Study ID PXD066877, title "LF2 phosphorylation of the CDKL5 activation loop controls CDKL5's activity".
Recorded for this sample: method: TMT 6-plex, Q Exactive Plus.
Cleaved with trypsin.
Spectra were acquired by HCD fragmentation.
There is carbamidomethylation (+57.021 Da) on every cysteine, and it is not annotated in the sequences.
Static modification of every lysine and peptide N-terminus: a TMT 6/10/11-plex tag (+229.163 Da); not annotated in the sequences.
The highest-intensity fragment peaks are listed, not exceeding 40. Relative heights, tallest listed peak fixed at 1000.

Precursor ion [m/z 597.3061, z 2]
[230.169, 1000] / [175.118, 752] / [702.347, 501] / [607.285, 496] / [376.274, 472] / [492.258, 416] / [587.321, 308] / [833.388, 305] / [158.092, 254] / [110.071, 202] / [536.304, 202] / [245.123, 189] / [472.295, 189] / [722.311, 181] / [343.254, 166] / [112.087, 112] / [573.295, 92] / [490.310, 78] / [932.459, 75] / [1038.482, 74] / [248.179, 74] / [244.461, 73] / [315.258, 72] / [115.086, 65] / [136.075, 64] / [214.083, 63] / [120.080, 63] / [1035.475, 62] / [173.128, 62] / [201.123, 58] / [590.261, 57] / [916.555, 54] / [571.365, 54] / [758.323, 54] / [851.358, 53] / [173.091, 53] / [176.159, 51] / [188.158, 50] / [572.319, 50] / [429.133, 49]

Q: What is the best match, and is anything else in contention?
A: LEN(deam)DMVSR 0.99

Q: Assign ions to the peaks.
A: 175.118 -> y1+, 492.258 -> y4+, 607.285 -> y5+, 722.311 -> y6+, 851.358 -> y7+, 343.254 -> b1+, 472.295 -> b2+, 587.321 -> b3+, 702.347 -> b4+, 833.388 -> b5+, 932.459 -> b6+, 158.092 -> y1-NH3+, 245.123 -> y2-NH3+, 590.261 -> y5-NH3+, 315.258 -> a1+, 112.087 -> immonium R-NH3, 230.169 -> whole tag